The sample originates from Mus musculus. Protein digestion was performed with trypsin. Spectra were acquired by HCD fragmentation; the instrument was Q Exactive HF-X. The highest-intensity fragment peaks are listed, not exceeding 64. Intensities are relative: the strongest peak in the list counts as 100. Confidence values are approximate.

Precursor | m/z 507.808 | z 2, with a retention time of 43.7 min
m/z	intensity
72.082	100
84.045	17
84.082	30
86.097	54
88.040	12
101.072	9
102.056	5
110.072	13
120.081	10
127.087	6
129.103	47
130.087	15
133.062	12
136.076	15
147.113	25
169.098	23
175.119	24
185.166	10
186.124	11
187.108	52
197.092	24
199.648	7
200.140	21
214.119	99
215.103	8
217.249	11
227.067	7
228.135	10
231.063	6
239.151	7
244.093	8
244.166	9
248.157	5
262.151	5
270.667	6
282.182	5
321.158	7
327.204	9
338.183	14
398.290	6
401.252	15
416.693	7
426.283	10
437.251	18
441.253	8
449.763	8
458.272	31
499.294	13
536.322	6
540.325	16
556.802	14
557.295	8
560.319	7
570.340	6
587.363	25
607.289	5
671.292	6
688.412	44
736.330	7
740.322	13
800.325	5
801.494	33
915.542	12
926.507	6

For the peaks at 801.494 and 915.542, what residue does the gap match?
The interval measures 114.048 and matches asparagine (N), residue mass 114.043.

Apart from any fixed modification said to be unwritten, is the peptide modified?
No.

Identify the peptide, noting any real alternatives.
VNLTGRLNK (firm, 98%)

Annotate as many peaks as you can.
147.113 y1+ +K, 587.363 y5+, 688.412 y6+ +T, 801.494 y7+ +L, 401.252 y7++, 915.542 y8+ +N, 458.272 y8++, 214.119 b2+ +VN, 327.204 b3+ +L, 129.103 y1-H2O+, 130.087 y1-NH3+, 570.340 y5-NH3+, 449.763 y8-NH3++, 197.092 b2-NH3+, 186.124 a2+, 499.294 prec-NH3++, 200.140 int NL-CO, 228.135 int NL, 72.082 immonium V, 84.082 immonium K-NH3, 86.097 immonium L/I

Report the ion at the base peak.
The signal at m/z 72.082 corresponds to immonium V, namely the immonium ion of valine.

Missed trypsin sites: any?
Uncut after R6; total 1.